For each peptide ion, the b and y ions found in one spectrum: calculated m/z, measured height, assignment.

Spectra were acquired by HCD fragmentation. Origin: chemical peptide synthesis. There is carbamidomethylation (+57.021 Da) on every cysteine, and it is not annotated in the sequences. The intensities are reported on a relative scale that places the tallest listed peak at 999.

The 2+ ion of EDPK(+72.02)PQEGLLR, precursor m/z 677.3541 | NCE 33
175.119 264 y1
245.077 22 b2
288.203 13 y2
342.130 5 b3
384.182 16 b6++
406.735 51 y7++
458.309 56 y4
506.793 35 y8++
542.246 23 b4
555.319 178 y9++
587.351 28 y5
715.410 21 y6
812.462 999 y7
1012.579 41 y8
1109.631 86 y9

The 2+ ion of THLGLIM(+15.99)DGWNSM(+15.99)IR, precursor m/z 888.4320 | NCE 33
175.119 88 y1
239.114 999 b2
288.203 27 y2
352.198 420 b3
409.219 156 b4
435.238 13 y3
522.270 12 y4
522.303 203 b5
635.388 65 b6
636.313 32 y5
769.379 14 y13++
782.423 14 b7
822.393 14 y6
837.908 36 y14++
879.414 169 y7
897.450 18 b8
994.441 57 y8
1141.476 53 y9
1254.561 44 y10
1424.666 90 y12
1537.750 40 y13

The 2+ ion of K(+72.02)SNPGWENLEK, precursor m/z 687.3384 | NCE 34
147.113 354 y1
276.155 228 y2
288.155 313 b2
389.239 128 y3
402.198 389 b3
486.743 117 y8++
503.282 176 y4
632.325 124 y5
818.404 99 y6
875.426 191 y7
972.479 999 y8
1086.521 206 y9
1098.521 29 b9
1173.553 163 y10

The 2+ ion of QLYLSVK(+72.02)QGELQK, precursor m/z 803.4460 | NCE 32
147.113 678 y1
242.150 999 b2
275.171 229 y2
388.255 188 y3
405.213 469 b3
518.297 11 b4
545.301 21 b9++
574.320 317 y5
601.343 13 y10++
605.329 17 b5
666.364 106 b11++
702.378 187 y6
704.398 44 b6
739.417 243 y12++
902.494 359 y7
904.514 68 b7
1001.563 155 y8
1088.595 333 y9
1089.594 402 b9
1201.679 145 y10
1364.742 365 y11

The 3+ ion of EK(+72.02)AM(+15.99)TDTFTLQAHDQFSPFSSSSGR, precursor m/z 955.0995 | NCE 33
175.119 999 y1
232.140 160 y2
330.166 739 b2
401.203 243 b3
456.215 130 y9++
580.269 296 y6
824.390 838 y8
875.911 171 y16++
911.422 515 y9
926.435 163 y17++
1050.493 199 y19++
1058.490 309 y10
1113.477 197 b9
1158.530 232 y21++
1186.549 391 y11
1267.566 322 y23++
1301.576 396 y12
1438.635 359 y13
1509.672 370 y14
1637.730 165 y15

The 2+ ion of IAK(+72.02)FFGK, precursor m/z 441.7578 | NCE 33
147.113 248 y1
185.128 159 b2
204.134 579 y2
351.203 968 y3
385.216 39 y6++
385.245 157 b3
498.271 769 y4
698.387 659 y5
769.424 999 y6

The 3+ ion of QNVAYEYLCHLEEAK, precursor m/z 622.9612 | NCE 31
147.113 568 y1
218.150 920 y2
243.109 506 b2
295.163 23 y5++
342.177 306 b3
347.193 194 y3
363.693 96 y6++
413.214 43 b4
443.708 173 y7++
476.235 358 y4
500.250 460 y8++
576.278 100 b5
581.782 464 y9++
589.319 310 y5
646.303 302 y10++
705.320 8 b6
726.378 522 y6
727.835 479 y11++
763.353 472 y12++
812.887 188 y13++
860.885 97 b14++
868.384 77 b7
886.409 999 y7
981.468 59 b8
999.493 419 y8
1162.556 265 y9
1291.599 179 y10
1454.662 57 y11
1525.699 44 y12

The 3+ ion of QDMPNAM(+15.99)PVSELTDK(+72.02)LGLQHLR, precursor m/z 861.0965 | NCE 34
175.119 999 y1
244.093 461 b2
288.203 251 y2
375.133 145 b3
425.262 115 y3
553.320 136 y4
723.426 359 y6
836.510 238 y7
889.494 168 y15++
958.442 292 b17++
1036.626 205 y8
1252.701 284 y10
1581.859 148 y13
1777.981 112 y15

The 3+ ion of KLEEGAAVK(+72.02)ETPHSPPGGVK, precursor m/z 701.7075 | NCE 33
147.113 294 y1
242.186 142 b2
246.181 67 y2
303.203 46 y3
360.224 44 y4
371.229 261 b3
389.714 147 y8++
438.240 244 y9++
457.277 113 y5
488.764 38 y10++
499.779 46 b9++
500.271 88 b4
554.330 999 y6
628.330 126 b6
641.362 524 y7
653.344 167 y12++
699.367 174 b7
702.878 112 y13++
731.880 53 b13++
738.396 112 y14++
773.915 49 y15++
775.396 72 b14++
778.421 197 y8
798.436 276 b8
802.426 133 y16++
866.947 104 y17++
875.473 732 y9
929.471 85 b18++
931.468 159 y18++
976.521 240 y10
979.005 59 b19++
988.010 81 y19++
998.552 78 b9
1105.564 283 y11
1127.594 74 b10
1228.642 131 b11
1305.680 584 y12
1404.748 99 y13
1475.785 72 y14
1549.786 73 b14
1603.844 23 y16

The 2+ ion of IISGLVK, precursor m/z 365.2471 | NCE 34
147.113 999 y1
227.175 38 b2
246.181 239 y2
314.207 458 b3
371.229 408 b4
416.287 663 y4
616.403 514 y6

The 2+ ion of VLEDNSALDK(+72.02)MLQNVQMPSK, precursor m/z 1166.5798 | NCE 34
147.113 156 y1
213.160 167 b2
234.145 306 y2
331.198 999 y3
342.202 33 b3
457.229 59 b4
462.238 354 y4
590.297 205 y5
658.304 37 b6
689.365 129 y6
729.341 43 b7
803.408 224 y7
931.467 170 y8
957.452 52 b9
1044.551 231 y9
1157.568 33 b10
1175.591 159 y10
1375.707 121 y11
1490.734 181 y12
1603.818 120 y13
1674.855 66 y14
1761.887 31 y15